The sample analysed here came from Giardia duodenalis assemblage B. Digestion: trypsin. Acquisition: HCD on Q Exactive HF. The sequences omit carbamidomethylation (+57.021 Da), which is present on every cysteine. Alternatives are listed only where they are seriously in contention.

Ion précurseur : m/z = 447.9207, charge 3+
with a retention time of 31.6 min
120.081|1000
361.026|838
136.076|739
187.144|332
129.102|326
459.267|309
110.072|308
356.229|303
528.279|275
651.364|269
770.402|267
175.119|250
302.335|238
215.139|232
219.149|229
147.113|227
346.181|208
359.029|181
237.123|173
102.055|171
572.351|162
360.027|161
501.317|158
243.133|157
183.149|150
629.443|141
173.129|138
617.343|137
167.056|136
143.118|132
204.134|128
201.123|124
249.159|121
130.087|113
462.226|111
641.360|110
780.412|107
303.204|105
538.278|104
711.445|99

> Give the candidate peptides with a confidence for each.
{"LREEIEILNGR": "99%"}

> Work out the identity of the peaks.
mz,ion
102.055,imm(E)
175.119,y1+
346.181,y3+
459.267,y4+
528.279,b4+
572.351,y5+
641.360,b5+
770.402,b6+

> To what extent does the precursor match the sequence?
Calc. m/z 447.9210, error -0.7 ppm.

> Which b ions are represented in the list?
b4, b5 and b6.

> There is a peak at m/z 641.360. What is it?
m/z 641.360 is due to b5+, that is, the first 5 residues (LREEI), charge 1+.